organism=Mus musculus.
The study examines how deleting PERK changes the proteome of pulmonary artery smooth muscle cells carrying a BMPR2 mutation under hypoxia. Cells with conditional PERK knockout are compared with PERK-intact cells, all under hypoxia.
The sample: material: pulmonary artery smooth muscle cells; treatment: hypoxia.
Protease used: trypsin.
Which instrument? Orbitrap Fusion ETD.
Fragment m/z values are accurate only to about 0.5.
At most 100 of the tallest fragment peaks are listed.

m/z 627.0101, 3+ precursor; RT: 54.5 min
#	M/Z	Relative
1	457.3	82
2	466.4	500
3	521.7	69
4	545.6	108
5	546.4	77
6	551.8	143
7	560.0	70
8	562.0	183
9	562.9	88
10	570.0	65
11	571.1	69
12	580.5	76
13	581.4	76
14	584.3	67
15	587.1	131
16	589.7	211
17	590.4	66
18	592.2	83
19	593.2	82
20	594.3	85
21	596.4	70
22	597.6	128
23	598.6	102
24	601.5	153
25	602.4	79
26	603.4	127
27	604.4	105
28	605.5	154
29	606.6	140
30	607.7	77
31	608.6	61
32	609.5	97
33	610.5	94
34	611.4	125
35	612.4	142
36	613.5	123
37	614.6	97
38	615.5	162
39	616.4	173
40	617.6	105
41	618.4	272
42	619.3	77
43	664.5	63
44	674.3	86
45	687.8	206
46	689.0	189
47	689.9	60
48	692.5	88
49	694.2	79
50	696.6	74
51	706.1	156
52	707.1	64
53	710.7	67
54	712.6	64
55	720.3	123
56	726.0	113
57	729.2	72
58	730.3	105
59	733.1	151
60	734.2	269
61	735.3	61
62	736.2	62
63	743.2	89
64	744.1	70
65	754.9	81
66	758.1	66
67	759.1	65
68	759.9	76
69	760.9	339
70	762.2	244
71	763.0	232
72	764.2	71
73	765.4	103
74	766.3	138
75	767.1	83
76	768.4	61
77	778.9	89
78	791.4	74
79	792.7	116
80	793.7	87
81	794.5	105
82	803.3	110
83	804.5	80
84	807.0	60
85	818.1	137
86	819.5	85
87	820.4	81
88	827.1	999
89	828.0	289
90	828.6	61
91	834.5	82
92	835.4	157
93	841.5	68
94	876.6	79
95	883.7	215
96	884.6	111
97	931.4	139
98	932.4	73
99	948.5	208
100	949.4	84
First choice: ILEFFGLKKEECPAVR
ID confidence: 0.99
PTMs: none; Formula: C87H139N21O23S; Calculated monoisotopic mass: 1878.0073 Da; Error: +0.6 ppm; Source protein: Protein disulfide-isomerase (P4hb, P09103); Residues: 303-318; Taxon: Mus musculus; Neutral mass: 1878.008 Da; Order not fixed by the main ion series: E3-F5, L7-K8, E11-R16
Marked peaks: y6 = 674.3; y7 = 803.3; y8 = 931.4; y8 2+ = 466.4; y10 2+ = 587.1; y11 2+ = 615.5; y14 2+ = 827.1; y15 2+ = 883.7; b8 = 948.5; b10 2+ = 603.4; y8 isotope = 932.4; b8 isotope = 949.4